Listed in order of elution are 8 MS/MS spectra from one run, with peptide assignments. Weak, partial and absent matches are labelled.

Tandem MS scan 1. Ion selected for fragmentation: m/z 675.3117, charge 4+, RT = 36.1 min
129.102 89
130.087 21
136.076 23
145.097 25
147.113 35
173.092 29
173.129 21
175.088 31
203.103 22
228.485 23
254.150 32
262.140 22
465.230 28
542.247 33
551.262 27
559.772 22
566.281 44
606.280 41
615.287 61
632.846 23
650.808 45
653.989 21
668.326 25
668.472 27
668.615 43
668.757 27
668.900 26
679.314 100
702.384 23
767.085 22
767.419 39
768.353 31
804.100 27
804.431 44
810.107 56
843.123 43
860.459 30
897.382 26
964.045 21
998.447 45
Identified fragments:
mz,ion
147.113,y(1)
465.230,y(5)
566.281,y(6)
768.353,y(7)
897.382,y(8)
998.447,y(9)
551.262,b(9)^2
615.287,b(10)^2
650.808,b(11)^2
679.314,b(12)^2
129.102,y(1)-H2O
130.087,y(1)-NH3
542.247,b(9)-H2O^2
606.280,b(10)-H2O^2
136.076,immonium Y
Peptide: RVEHNQSYSQAGITETEW[Oxidation]TSGSSK
Est. probability: 0.40
Alternative assignments: anything else (0.60)

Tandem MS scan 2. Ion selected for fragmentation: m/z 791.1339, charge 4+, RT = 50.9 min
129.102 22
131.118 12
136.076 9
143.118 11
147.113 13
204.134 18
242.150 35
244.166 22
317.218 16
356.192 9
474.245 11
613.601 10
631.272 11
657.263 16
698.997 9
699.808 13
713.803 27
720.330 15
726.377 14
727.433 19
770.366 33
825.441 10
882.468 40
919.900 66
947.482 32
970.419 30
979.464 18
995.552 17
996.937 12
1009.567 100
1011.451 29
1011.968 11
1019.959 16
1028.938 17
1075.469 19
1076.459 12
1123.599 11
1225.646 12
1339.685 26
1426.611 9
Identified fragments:
mz,ion
147.113,y(1)
244.166,y(2)
919.900,y(17)^2
613.601,y(17)^3
970.419,y(18)^2
1019.959,y(19)^2
726.377,b(7)
825.441,b(8)
882.468,b(9)
995.552,b(10)
129.102,y(1)-H2O
1011.451,y(19)-NH3^2
1075.469,y(20)-NH3^2
Peptide: KASNPVEVGIQVTP[Oxidation]EDDDCLSTSSRGICPK
Est. probability: 0.30
Alternative assignments: anything else (0.70)

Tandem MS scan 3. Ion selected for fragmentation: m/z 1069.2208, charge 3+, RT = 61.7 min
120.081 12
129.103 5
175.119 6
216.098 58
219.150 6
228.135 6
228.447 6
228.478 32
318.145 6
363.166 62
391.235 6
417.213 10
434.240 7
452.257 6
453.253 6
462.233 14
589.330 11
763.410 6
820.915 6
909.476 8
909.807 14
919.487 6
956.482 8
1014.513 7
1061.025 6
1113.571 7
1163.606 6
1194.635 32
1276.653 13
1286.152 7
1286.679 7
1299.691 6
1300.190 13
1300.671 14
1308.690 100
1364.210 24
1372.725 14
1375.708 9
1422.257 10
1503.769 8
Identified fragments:
mz,ion
391.235,y(3)
589.330,y(5)
919.487,y(8)
1194.635,y(22)^2
1308.690,y(24)^2
1372.725,y(25)^2
1422.257,y(26)^2
216.098,b(2)
363.166,b(3)
462.233,b(4)
129.103,y(1)-H2O
1299.691,y(24)-H2O^2
1364.210,y(25)-NH3^2
434.240,a(4)
228.135,internal-VQ
120.081,immonium F
1300.190,y(24)-H2O^2 M+1
Peptide: TNFVQPMPGEGLR[Dimethyl]PSLPTQAHTTQPTPFK
Est. probability: 0.30
Alternative assignments: anything else (0.70)

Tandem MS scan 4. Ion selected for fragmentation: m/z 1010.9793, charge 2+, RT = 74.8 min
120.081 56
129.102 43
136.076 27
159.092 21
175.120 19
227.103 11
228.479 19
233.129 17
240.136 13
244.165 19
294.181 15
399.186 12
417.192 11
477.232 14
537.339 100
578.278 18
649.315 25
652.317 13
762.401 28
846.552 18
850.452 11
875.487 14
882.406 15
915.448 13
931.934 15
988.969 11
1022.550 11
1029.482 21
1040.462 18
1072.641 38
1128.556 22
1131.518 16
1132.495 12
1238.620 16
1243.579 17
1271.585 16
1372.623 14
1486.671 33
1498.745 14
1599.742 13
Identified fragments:
mz,ion
175.120,y(1)
915.448,y(7)
1029.482,y(8)
1128.556,y(9)
1243.579,y(10)
1372.623,y(11)
1486.671,y(12)
1599.742,y(13)
240.136,b(2)-H2O
120.081,immonium F
136.076,immonium Y
Peptide: KEYLNEDVNGFMEYLR via the M+1 peak
Est. probability: 0.99
Modified residues: none; Intensity explained: 29%; Protein: Zinc finger CCHC domain-containing protein 9 (ZCCHC9, Q8N567); Organism: Homo sapiens; Residues the ladder does not order: K1-Y3, G10-L15

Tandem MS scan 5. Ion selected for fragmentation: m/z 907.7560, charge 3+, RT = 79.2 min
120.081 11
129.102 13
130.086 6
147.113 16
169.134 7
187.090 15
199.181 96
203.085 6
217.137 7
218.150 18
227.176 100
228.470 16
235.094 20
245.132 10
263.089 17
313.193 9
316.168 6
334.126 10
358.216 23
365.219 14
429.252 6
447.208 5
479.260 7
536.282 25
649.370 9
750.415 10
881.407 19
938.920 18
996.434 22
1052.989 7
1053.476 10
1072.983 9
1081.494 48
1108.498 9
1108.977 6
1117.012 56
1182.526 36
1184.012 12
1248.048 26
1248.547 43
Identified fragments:
mz,ion
147.113,y(1)
218.150,y(2)
365.219,y(3)
479.260,y(4)
536.282,y(5)
649.370,y(6)
750.415,y(7)
1182.526,y(23)^2
1248.048,y(24)^2
227.176,b(2)
358.216,b(3)
129.102,y(1)-H2O
130.086,y(1)-NH3
199.181,a(2)
217.137,internal-LM-CO
245.132,internal-LM
120.081,immonium F
1248.547,y(24)^2 M+1
Peptide: LLMM[Oxidation]AGIDDCYTS[Dehydrated]ARGCTATLGNFAK
Est. probability: 0.10
Alternative assignments: LLMM[Oxidation]AGIDDCYT[Dehydrated]SARGCTATLGNFAK (0.05); LLMM[Oxidation]AGIDDCYTSARGCT[Dehydrated]ATLGNFAK (0.05); LLMM[Oxidation]AGID[Dehydrated]DCYTSARGCTATLGNFAK (0.05); anything else (0.75)
The fragments leave the site open.

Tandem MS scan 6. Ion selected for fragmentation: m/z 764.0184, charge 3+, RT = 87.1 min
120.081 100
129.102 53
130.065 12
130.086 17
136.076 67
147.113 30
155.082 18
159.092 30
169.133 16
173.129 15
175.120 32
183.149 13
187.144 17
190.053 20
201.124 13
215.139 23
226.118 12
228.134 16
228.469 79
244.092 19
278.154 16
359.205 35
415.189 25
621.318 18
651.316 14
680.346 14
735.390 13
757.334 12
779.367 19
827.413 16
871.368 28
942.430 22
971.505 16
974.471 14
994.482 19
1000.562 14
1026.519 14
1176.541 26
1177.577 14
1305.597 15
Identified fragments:
mz,ion
147.113,y(1)
278.154,y(2)
651.316,y(5)
779.367,y(6)
942.430,y(7)
1176.541,y(9)
1305.597,y(10)
415.189,b(4)
757.334,b(7)
871.368,b(8)
129.102,y(1)-H2O
130.086,y(1)-NH3
226.118,b(2)-NH3
228.134,internal-NL
120.081,immonium F
136.076,immonium Y
Peptide: NKGDPMNNLESFYQEMIMK via the M+1 peak
Est. probability: 0.99
Modified residues: none; Intensity explained: 49%; Protein: RNA-binding protein 41 (RBM41, Q96IZ5); Organism: Homo sapiens; Residues the ladder does not order: N1-D4, P5-N7, S11-F12, E15-I17

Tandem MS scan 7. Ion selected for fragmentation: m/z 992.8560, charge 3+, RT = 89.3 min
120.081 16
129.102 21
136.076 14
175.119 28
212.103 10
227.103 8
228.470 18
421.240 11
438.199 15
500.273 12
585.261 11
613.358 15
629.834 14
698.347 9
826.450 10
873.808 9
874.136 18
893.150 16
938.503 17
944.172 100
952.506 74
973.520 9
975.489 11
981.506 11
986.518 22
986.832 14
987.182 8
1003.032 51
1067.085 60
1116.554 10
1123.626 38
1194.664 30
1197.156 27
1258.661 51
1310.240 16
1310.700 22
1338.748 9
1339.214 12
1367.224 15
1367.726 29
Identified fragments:
mz,ion
175.119,y(1)
421.240,y(6)^2
952.506,y(16)^2
1067.085,y(18)^2
1123.626,y(19)^2
1197.156,y(20)^2
1367.224,y(24)^2
944.172,y(25)^3
1003.032,b(20)^2
1116.554,y(8)-NH3
986.518,prec-NH3^3
212.103,internal-PGG
227.103,internal-PE
438.199,internal-PGGPE
120.081,immonium F
136.076,immonium Y
1367.726,y(24)^2 M+1
Peptide: GSPGGPEFLKTPLGGSFLVYESFLYRR via the M+2 peak
Est. probability: 0.90
Modified residues: none; Intensity explained: 59%; Protein: FLYWCH-type zinc finger-containing protein 1 (FLYWCH1, Q4VC44); Organism: Homo sapiens; Residues the ladder does not order: G1-S2, G4-E7, K10-T11, P12-Y20, S22-R26

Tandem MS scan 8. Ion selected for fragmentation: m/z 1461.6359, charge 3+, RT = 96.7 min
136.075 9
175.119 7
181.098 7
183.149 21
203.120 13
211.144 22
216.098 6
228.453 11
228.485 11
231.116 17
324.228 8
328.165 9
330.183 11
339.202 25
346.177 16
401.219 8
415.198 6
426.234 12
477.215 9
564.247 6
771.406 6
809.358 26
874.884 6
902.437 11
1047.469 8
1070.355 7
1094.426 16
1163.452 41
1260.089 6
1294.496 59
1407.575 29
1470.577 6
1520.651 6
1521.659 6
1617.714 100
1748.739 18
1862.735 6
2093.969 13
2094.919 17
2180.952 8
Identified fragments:
mz,ion
175.119,y(1)
1163.452,y(10)
1294.496,y(11)
1407.575,y(12)
1520.651,y(13)
1617.714,y(14)
809.358,y(14)^2
1748.739,y(15)
874.884,y(15)^2
1047.469,y(18)^2
2180.952,y(19)
1260.089,y(22)^2
231.116,b(2)
330.183,b(3)
401.219,b(4)
203.120,a(2)
183.149,internal-PI-CO
211.144,internal-PI
216.098,internal-QS
324.228,internal-PLI
328.165,internal-PTF-H2O
339.202,internal-QPI
346.177,internal-PTF
426.234,internal-PIQS
477.215,internal-PTFM
136.075,immonium Y
1521.659,y(13) M+1
Peptide: MVVATYTCDQCGAETYQPIQSPTFMPLIMCP[Oxidation]S[Dehydrated]QECQTNR
Est. probability: 0.20
Alternative assignments: MVVATYTCDQCGAETYQPIQSPTFMPLIM[Oxidation]CPS[Dehydrated]QECQTNR (0.05); MVVATYTCDQCGAETYQPIQSPTFMPLIM[Oxidation]CPSQECQT[Dehydrated]NR (0.05); anything else (0.70)
The fragments leave the site open.

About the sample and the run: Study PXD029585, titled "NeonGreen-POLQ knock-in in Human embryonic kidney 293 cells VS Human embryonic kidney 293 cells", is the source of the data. Taxon: Homo sapiens. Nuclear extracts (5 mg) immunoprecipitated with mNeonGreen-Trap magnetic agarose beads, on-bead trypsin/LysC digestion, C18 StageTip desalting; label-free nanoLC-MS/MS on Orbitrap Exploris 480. Sample details: strain: HEK-293T; material: nuclear extract; extract: mNeonGreen-Trap immunoprecipitation. Digestion was done with trypsin. Precursors were fragmented using HCD; instrument: Orbitrap Exploris 480.